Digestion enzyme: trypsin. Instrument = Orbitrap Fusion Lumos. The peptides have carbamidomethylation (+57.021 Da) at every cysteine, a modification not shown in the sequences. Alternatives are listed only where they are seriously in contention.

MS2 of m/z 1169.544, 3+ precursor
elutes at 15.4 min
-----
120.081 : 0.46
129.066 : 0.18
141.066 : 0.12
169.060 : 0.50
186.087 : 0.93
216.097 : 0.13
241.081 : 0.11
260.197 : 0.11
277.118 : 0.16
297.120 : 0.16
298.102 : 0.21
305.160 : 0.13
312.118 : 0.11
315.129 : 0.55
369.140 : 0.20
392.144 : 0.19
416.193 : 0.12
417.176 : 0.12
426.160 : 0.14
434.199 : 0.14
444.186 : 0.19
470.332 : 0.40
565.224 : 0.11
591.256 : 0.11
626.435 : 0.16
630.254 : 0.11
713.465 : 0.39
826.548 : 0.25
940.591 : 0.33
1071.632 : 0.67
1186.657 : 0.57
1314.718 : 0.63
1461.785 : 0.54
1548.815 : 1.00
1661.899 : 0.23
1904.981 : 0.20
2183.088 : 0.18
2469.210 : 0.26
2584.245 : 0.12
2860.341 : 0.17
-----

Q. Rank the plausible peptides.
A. GQEAGGFFEDASQYDENLSFQDMNLSRPLLK (confidence 99%)

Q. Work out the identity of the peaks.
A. 120.081 = imm. F; 129.066 = AG internal; 169.060 = b2-NH3+; 186.087 = b2+; 216.097 = SQ internal; 260.197 = y2+; 277.118 = FE internal; 297.120 = b3-H2O+; 298.102 = b3-NH3+; 315.129 = b3+; 369.140 = b4-NH3+; 392.144 = FED internal; 426.160 = b5-NH3+; 470.332 = y4+; 626.435 = y5+; 630.254 = b7-NH3+; 713.465 = y6+; 826.548 = y7+; 940.591 = y8+; 1071.632 = y9+; 1186.657 = y10+; 1314.718 = y11+; 1461.785 = y12+; 1548.815 = y13+; 1661.899 = y14+; 1904.981 = y16+; 2183.088 = y18+; 2469.210 = y21+; 2584.245 = y22+; 2860.341 = y24+

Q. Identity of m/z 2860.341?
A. At m/z 2860.341: y24+, corresponding to the last 24 residues (FEDASQYDENLSFQDMNLSRPLLK), charge 1+.